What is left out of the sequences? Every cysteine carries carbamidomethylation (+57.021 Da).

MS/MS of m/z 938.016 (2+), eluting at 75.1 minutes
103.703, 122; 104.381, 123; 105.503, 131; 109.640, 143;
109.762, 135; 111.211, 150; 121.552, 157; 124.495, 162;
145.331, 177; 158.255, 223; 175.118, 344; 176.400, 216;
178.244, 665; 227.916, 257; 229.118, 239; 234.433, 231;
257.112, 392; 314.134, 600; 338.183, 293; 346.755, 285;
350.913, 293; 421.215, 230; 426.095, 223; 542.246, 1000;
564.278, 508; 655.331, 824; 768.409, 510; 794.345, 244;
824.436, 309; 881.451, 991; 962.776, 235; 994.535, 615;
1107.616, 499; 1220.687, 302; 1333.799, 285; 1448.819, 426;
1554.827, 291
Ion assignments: y1 +R = 175.118; y2 +Y = 338.183; y4 +PE = 564.278; y6 +FL = 824.436; y7 +G = 881.451; y8 +L = 994.535; y9 +L = 1107.616; y10 +L = 1220.687; y11 +L = 1333.799; y12 +D = 1448.819; b2 +(+26)-TE = 257.112; b3 +G = 314.134; b5 +ID = 542.246; b6 +L = 655.331; b7 +L = 768.409; a2 = 229.118
Sequence: (+26)-TEGIDLLLLGFLPEYR [fairly confident]
Monoisotopic mass: 1874.0190 Da
Measured neutral mass: 1874.017 Da
Stretches of unproven order: T1-E2, F11-L12, P13-E14

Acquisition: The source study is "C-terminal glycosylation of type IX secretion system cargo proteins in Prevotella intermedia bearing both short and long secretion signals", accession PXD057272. The sample material stems from Prevotella intermedia ATCC 25611 = DSM 20706. Conditions of this sample: strain: ATCC 25611; medium: brain-heart infusion and tryptic soy broth with hemin, vitamin K and cysteine; time: 24 h growth. Proteolysis was carried out with trypsin. Acquisition instrument: Orbitrap Fusion Lumos.